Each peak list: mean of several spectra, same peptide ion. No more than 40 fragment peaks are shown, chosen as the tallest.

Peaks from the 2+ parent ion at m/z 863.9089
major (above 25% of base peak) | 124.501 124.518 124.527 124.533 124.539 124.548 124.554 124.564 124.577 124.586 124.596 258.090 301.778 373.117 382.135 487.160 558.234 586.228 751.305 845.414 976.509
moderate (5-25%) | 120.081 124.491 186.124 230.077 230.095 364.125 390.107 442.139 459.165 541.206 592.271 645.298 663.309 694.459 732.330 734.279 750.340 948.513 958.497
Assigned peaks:
b9 976.509
internal PC(+57.02)DN 487.160
internal PC(+57.02)DNV 586.228
internal PC(+57.02)D 373.117
b8-H2O 845.414
y6 751.305
b3 382.135
b6 663.309
b9-H2O 958.497
b7 750.340
F immonium 120.081
a9 948.513
b7-H2O 732.330
y6-NH3 734.279
b5 592.271
b3-H2O 364.125
internal C(+57.02)DN 390.107
b6-H2O 645.298
Call: EDHPLASLLPC(+57.02)DNVF (0.90)
Mods: carbamidomethylation on C11 | Chemical formula: C76H115N19O25S | Theoretical neutral mass: 1725.8032 Da | Protein's organism: Escherichia coli

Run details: Sample source (organism): Escherichia coli. Fragmentation = HCD.